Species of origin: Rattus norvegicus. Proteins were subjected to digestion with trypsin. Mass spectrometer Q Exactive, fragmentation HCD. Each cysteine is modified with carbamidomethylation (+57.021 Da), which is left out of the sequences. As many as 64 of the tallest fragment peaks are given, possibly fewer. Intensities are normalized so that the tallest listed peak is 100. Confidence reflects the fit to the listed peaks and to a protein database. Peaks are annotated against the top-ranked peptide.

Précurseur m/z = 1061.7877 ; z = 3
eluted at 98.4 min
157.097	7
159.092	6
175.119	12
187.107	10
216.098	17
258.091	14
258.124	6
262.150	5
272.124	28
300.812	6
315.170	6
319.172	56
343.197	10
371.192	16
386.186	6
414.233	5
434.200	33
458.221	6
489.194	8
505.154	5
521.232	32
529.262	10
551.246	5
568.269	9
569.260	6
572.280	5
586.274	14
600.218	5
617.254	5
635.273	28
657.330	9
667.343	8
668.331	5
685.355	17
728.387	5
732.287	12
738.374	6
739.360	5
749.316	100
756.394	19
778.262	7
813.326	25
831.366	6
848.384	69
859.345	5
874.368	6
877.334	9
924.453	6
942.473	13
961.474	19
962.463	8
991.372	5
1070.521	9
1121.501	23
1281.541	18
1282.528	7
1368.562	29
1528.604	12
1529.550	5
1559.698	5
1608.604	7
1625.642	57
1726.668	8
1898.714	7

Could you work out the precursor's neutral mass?
3182.341 Da, where the mass equals 3 times (m/z − 1.00728).

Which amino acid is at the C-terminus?
Arginine, symbol R.

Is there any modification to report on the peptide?
Modified: yes (deamidation on N26).

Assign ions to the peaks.
157.097 is b(2), 159.092 is imm. W, 175.119 is y(1), 187.107 is VS internal, 216.098 is SQ internal, 258.091 is PC internal, 258.124 is AW internal, 262.150 is y(2), 272.124 is b(3), 319.172 is y(3), 343.197 is a(4), 371.192 is b(4), 414.233 is VSQV internal, 434.200 is y(4), 458.221 is b(5), 505.154 is PCSC internal, 521.232 is y(5), 568.269 is b(6)-H2O, 569.260 is b(6)-NH3, 586.274 is b(6), 617.254 is y(6)-H2O, 635.273 is y(6), 667.343 is b(7)-H2O, 668.331 is b(7)-NH3, 685.355 is b(7), 732.287 is y(7)-NH3, 738.374 is b(8)-H2O, 739.360 is b(8)-NH3, 749.316 is y(7), 756.394 is b(8), 778.262 is PCSCCI internal, 813.326 is y(14)^2, 831.366 is y(8)-NH3, 848.384 is y(8), 924.453 is b(9)-H2O, 942.473 is b(9), 961.474 is y(9), 1070.521 is b(10), 1121.501 is y(10), 1281.541 is y(11), 1368.562 is y(12), 1528.604 is y(13), 1608.604 is y(14)-NH3, 1625.642 is y(14)

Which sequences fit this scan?
GVDVSQVAWQSQGDTPCSCCIVNNSN[+0.9840]GSR
Estimated confidence: 99%

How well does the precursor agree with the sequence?
Theoretical m/z = 1061.7890, thus error = -1.2 ppm.

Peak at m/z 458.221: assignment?
The peak at m/z 458.221 is assigned to b(5), which represents the first 5 residues (GVDVS), charge 1+.

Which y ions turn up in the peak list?
y1, y2, y3, y4, y5, y6, y7, y8, y9, y10, y11, y12, y13 and y14.

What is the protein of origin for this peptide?
Ketohexokinase (Khk, Q02974), residues 80 to 108.